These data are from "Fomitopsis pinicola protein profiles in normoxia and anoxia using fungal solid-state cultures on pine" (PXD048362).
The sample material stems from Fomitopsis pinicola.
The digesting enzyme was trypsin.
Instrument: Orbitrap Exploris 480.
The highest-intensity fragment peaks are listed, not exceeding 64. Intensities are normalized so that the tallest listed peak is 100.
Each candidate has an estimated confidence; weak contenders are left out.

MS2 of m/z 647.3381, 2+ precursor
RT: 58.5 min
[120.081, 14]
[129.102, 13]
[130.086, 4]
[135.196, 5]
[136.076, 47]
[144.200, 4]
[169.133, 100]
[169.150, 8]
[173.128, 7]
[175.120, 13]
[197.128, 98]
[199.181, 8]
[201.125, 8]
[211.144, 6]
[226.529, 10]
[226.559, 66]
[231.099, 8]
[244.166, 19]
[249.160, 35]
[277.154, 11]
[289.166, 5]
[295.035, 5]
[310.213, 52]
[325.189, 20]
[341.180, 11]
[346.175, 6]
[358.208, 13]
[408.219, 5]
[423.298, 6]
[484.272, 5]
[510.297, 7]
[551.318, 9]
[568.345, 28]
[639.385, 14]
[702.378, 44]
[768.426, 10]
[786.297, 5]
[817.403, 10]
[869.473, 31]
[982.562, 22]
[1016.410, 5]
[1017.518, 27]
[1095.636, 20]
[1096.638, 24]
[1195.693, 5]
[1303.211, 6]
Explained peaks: y1 +R = 175.120 | y6 = 702.378 | y7 +D = 817.403 | y9 +SI = 1017.518 | b2 +YL = 277.154 | b3-18 = 346.175 | a2 = 249.160 | imm Y = 136.076
Rank 1: YLSIDPSITER, strong
Explained intensity: 22%
Backbone bonds with an ion: 4 of 10
Protein match: Pre-mRNA-splicing factor SYF1 (FOMPIDRAFT_1154552, S8ELE8)
Stretches of unproven order: Y1-L2, S3-I4, P6-E10